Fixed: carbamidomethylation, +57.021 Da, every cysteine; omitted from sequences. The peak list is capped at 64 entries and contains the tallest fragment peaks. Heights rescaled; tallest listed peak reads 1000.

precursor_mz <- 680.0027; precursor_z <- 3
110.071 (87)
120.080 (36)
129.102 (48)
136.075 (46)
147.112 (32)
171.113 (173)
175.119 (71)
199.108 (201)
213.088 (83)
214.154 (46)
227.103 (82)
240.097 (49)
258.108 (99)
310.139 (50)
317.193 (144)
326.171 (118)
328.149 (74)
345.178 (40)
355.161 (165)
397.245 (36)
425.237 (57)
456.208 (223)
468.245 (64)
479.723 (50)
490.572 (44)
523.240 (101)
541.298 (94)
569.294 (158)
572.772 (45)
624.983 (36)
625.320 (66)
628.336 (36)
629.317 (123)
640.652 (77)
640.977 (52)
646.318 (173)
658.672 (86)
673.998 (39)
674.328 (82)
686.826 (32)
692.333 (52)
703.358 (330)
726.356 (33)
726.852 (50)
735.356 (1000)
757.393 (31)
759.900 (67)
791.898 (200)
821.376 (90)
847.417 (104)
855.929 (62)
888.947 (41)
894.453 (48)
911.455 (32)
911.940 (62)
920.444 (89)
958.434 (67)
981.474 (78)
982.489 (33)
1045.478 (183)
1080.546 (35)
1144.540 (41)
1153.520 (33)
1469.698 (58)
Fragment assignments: 110.071: imm H; 171.113: a(2); 175.119: y(1); 199.108: b(2); 213.088: int(PD); 227.103: int(PE); 240.097: int(EQ-H2O); 258.108: int(EQ); 310.139: b(3)-H2O; 317.193: y(3); 326.171: int(IPD); 328.149: b(3); 355.161: int(PEQ); 425.237: int(PDLV); 456.208: b(4); 468.245: int(PEQI); 479.723: y(8)++; 523.240: y(9)++; 541.298: a(5); 569.294: b(5); 572.772: y(10)++; 628.336: y(6)-CH4SO; 629.317: y(11)++; 646.318: y(17)+++; 658.672: prec-CH4SO+++; 673.998: prec-H2O+++; 674.328: prec-NH3+++; 686.826: y(12)++; 692.333: y(6); 703.358: y(13)-CH4SO++; 726.356: y(13)-H2O++; 726.852: y(13)-NH3++; 735.356: y(13)++; 759.900: y(14)-CH4SO++; 791.898: y(14)++; 821.376: y(7); 847.417: y(15)-NH3++; 855.929: y(15)++; 894.453: b(8); 911.455: y(16)-H2O++; 911.940: y(16)-NH3++; 920.444: y(16)++; 958.434: y(8); 981.474: y(9)-CH4SO; 1045.478: y(9); 1080.546: b(10); 1144.540: y(10); 1469.698: y(13)
Peptide candidates:
1. TPEQIPDLVSHEM(ox)IDAAR | 99%
Mods: oxidation on M13
Molecular formula: C86H140N24O31S
Calculated mass: 2036.9837 Da
Intensity explained: 89%
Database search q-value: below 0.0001
Neutral mass: 2036.986 Da
Stretches of unproven order: M13-D15

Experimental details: The sample analysed here came from Scophthalmus maximus. Liver homogenised in sucrose buffer, lipid droplets purified by ultracentrifugation and washing, proteins extracted; 4D label-free LC-MS/MS on Q Exactive HF. Recorded for this sample: material: liver lipid droplets; time: 48 hours post-injection; treatment: PBS injection (control). Digestion enzyme: trypsin. Acquisition details: instrument Q Exactive HF, fragmentation HCD.